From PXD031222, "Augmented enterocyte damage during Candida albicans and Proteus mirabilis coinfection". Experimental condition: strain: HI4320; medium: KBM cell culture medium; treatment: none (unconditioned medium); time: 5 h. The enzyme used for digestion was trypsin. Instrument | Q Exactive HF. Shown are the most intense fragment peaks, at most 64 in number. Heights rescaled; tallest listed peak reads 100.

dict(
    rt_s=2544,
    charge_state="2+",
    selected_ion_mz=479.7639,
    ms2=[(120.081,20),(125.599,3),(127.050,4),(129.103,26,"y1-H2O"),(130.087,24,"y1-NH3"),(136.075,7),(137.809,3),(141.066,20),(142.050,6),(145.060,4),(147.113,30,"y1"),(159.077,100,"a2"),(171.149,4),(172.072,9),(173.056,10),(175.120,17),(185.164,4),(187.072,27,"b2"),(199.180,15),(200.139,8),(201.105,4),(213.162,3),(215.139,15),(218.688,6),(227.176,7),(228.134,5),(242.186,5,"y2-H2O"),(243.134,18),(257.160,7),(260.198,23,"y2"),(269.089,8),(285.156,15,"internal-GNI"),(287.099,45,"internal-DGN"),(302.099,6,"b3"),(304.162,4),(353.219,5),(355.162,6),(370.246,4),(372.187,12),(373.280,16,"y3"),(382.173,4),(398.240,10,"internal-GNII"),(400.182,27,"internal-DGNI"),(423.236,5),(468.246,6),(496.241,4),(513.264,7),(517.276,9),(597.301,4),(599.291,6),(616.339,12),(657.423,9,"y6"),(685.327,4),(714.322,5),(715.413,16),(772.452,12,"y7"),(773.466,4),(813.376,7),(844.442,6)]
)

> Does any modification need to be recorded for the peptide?
No modifications to list.

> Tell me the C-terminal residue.
It is lysine (K).

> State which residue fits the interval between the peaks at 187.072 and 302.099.
Spacing 115.027 -> aspartate (D), residue mass 115.027.

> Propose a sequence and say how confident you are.
DADGNIILK
Confidence in the match: 0.99

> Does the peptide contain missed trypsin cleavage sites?
None were missed.

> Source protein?
Formate dehydrogenase-O, major subunit (fdoG, B4F0S4, Proteus mirabilis), residues 706 to 714.